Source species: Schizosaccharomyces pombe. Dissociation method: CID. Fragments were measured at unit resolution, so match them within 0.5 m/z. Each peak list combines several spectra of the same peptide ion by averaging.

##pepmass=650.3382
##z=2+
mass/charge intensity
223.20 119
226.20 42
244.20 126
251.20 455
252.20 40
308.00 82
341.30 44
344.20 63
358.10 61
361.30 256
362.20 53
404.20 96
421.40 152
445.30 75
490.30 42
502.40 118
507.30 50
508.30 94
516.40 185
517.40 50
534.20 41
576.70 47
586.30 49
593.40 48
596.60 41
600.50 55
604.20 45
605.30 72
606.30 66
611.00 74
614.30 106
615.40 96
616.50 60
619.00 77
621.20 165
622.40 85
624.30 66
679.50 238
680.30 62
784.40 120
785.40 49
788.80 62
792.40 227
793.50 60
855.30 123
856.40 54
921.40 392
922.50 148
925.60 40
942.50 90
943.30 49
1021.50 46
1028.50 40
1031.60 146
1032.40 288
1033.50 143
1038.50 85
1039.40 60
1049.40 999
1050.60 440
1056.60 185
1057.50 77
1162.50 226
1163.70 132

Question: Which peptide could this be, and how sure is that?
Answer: HLQELYASNPK (confidence 99%)

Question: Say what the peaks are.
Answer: y(9) 1049.40; b(2) 251.20; y(9) 13C 1050.60; y(8) 921.40; y(9)-NH3 1032.40; b(3)-H2O 361.30; y(6) 679.50; y(7) 792.40; y(10) 1162.50; b(9) 1056.60; y(5) 516.40; b(5) 621.20; y(8) 13C 922.50; y(9)-H2O 1031.60; y(9)-NH3 13C 1033.50; y(10) 13C 1163.70; y(2) 244.20; b(7) 855.30; b(6) 784.40; a(2) 223.20; b(4) 508.30; b(8) 942.50; b(9)-H2O 1038.50; b(9) 13C 1057.50; y(4) 445.30; y(3) 358.10; y(7) 13C 793.50; b(7) 13C 856.40; y(5) 13C 517.40; b(6) 13C 785.40; a(5) 593.40; b(5)-NH3 604.20; y(3)-NH3 341.30; y(2)-H2O 226.20; b(4)-H2O 490.30; a(9) 1028.50